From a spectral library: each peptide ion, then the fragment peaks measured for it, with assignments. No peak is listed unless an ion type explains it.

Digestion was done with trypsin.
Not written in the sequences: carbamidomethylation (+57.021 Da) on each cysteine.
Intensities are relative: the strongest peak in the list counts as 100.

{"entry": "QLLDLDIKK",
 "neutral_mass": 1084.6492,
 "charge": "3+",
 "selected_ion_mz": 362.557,
 "mz": [84.045, 84.082, 86.097, 88.040, 129.103, 130.087, 147.113, 194.650, 201.124, 214.155, 227.175, 229.119, 275.209, 366.216, 388.292, 452.249, 503.321, 616.404, 680.355, 731.422],
 "intensity": [15, 26, 100, 5, 37, 5, 13, 5, 16, 3, 3, 4, 5, 3, 4, 14, 11, 3, 3, 3],
 "label": ["immonium Q-NH3", "immonium K-NH3", "immonium L/I", "immonium D", "y1-H2O", "y1-NH3", "y1", "y3(2+)", "int(LD-CO)", "a2", "int(LL)", "int(LD)", "y2", "y6(2+)", "y3", "b4-H2O", "y4", "y5", "b6-H2O", "y6"]}
Match probability: 99%

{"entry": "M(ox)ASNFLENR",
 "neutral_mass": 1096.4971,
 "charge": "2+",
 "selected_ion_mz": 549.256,
 "mz": [84.045, 86.097, 120.081, 155.082, 175.119, 191.085, 219.080, 289.163, 418.205, 531.293, 678.356, 879.434],
 "intensity": [21, 100, 69, 14, 14, 66, 49, 55, 24, 20, 13, 17],
 "label": ["immonium E-H2O", "immonium L/I", "immonium F", "b2-CH4SO", "y1", "a2", "b2", "y2", "y3", "y4", "y5", "y7"]}
Match probability: 99%

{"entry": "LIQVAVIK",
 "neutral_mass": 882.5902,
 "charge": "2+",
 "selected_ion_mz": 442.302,
 "mz": [72.082, 84.045, 84.081, 86.097, 101.071, 129.103, 130.087, 147.113, 171.113, 199.181, 200.139, 227.176, 228.135, 242.150, 260.197, 270.182, 299.172, 355.233, 359.266, 385.762, 398.240, 412.256, 430.304, 529.370, 640.404, 657.431],
 "intensity": [7, 7, 3, 100, 7, 4, 5, 9, 1, 79, 3, 12, 3, 4, 11, 2, 9, 2, 4, 1, 8, 2, 8, 8, 3, 6],
 "label": ["immonium V", "immonium Q-NH3", "immonium K-NH3", "immonium L/I", "immonium Q", "y1-H2O", "y1-NH3", "y1", "int(VA)", "a2", "int(QV-CO)", "b2", "int(QV)", "int(IQ)", "y2", "int(VAV)", "int(QVA)", "b3", "y3", "y7(2+)", "int(QVAV)", "int(IQVA)", "y4", "y5", "y6-NH3", "y6"]}
Match probability: 99%

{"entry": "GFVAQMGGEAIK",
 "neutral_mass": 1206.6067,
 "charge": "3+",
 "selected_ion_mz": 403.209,
 "mz": [84.045, 84.082, 86.097, 101.072, 104.054, 120.082, 129.103, 130.087, 143.119, 147.113, 171.114, 177.103, 187.072, 205.098, 244.093, 258.111, 260.198, 299.172, 304.167, 315.132, 331.236, 375.204, 517.301, 574.324, 705.360, 816.394],
 "intensity": [28, 33, 37, 11, 20, 100, 30, 28, 9, 30, 4, 57, 4, 12, 4, 4, 17, 5, 19, 16, 13, 10, 6, 29, 20, 3],
 "label": ["immonium E-H2O", "immonium K-NH3", "immonium L/I", "immonium Q", "immonium M", "immonium F", "y1-H2O", "y1-NH3", "int(VA-CO)", "y1", "int(VA)", "a2", "int(GE)", "b2", "int(GGE)", "int(GEA)", "y2", "int(VAQ)", "b3", "int(GGEA)", "y3", "b4", "y5", "y6", "y7", "y8-NH3"]}
Match probability: 99%